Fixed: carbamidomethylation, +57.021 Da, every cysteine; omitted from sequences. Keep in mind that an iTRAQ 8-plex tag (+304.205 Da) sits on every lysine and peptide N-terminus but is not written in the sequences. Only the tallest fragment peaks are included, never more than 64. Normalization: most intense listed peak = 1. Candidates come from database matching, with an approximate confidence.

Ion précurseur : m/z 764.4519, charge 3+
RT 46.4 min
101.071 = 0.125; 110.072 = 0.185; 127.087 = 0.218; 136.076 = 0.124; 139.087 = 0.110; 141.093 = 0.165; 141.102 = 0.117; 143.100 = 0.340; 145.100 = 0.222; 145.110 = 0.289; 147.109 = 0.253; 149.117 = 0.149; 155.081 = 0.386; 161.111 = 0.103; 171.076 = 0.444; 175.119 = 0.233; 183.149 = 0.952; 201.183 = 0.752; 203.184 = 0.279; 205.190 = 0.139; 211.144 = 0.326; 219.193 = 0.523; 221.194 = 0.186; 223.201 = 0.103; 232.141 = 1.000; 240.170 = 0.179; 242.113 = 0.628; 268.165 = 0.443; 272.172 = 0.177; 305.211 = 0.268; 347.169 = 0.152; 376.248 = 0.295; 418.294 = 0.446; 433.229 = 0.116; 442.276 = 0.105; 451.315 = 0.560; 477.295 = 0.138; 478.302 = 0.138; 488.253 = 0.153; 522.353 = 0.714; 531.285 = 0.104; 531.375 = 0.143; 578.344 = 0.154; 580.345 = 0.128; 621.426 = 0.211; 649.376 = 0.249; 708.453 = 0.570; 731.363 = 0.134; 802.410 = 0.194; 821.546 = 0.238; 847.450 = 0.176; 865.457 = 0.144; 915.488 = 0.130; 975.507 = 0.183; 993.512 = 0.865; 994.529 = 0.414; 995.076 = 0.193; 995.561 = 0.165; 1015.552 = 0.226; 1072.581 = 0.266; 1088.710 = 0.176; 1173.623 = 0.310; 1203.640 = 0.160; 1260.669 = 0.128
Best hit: ATTADTQPIGPILSVAK - confident, 99%
Formula: C88[13C]14H175N25[15N]2O31
Monoisotopic mass: 2290.3358 Da
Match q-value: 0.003
Protein: RNA cytidine acetyltransferase (PCOR1329_LOCUS4731, A0ABN9PP44)
Precursor neutral mass: 2290.334 Da
Cleavage: one end was not made by the enzyme
Order not fixed by the main ion series: D5-T6, P8-I9, P11-I12
Explained peaks: 101.07 immonium Q, 268.17 internal PIG, 305.21 tag ion, 376.25 b1, 451.32 y1, 477.30 b2, 478.30 internal PIGPI, 522.35 y2, 578.34 b3, 621.43 y3, 649.38 b4, 708.45 y4, 821.55 y5, 847.45 b6-H2O, 865.46 b6, 975.51 b7-H2O, 993.51 b7, 1203.64 b9, 1260.67 b10

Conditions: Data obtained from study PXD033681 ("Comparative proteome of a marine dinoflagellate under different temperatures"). Source species: Prorocentrum donghaiense. Conditions of this sample: material: cells; medium: K medium in filtered seawater (30 psu); itraq mix: 19, 22, 25 and 28 °C, two biological replicates each. Digestion enzyme: trypsin. MS/MS on Q Exactive, fragmentation by HCD.